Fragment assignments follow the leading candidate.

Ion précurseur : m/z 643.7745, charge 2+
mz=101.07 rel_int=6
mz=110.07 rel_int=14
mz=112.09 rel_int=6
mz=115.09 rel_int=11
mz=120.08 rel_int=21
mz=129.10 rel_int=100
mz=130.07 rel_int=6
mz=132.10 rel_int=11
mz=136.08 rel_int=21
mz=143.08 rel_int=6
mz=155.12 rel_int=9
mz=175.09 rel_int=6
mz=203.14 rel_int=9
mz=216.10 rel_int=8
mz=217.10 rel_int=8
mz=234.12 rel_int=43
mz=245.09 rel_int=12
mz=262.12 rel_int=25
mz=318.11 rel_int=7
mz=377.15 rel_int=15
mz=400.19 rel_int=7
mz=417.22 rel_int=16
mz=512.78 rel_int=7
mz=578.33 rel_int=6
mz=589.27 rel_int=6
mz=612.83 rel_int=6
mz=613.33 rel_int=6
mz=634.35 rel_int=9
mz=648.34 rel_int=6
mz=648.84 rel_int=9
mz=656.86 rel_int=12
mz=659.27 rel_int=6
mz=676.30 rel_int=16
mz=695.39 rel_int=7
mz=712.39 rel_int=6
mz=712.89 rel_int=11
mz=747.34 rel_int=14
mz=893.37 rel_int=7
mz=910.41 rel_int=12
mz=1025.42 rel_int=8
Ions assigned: 417.22 -> y4+, 589.27 -> y6+, 676.30 -> y7+, 747.34 -> y8+, 910.41 -> y9+, 1025.42 -> y10+, 262.12 -> b2+, 377.15 -> b3+, 400.19 -> y4-NH3+, 659.27 -> y7-NH3+, 893.37 -> y9-NH3+, 245.09 -> b2-NH3+, 234.12 -> a2+, 216.10 -> internal ASG, 112.09 -> imm(R-NH3), 120.08 -> imm(F), 136.08 -> imm(Y)
Potential peptides: {"NFDYASGDGRAN": "99%"}
PTMs: none
Calculated mass: 1285.5323 Da
Backbone bonds with an ion: 6 of 11
From protein: Alginate export domain-containing protein (NITMOv2_4425, A0A0K2GIM6)
Residues: 413-424
Taxon: Nitrospira moscoviensis
Peptide ends: one end was not made by the enzyme
Order not fixed by the main ion series: N1-F2, G7-D8, G9-N12

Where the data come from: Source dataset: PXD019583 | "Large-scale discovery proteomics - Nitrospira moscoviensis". Sample: Nitrospira moscoviensis. Experimental condition: strain: M-1; genome: NZ_CP011801.1; material: cells; medium: NOB mineral salts medium with nitrite; setting: membrane bioreactor, steady state; extract: membrane protein fraction (DDM solubilised). Proteolytic enzyme: chymotrypsin. Spectra from Q Exactive.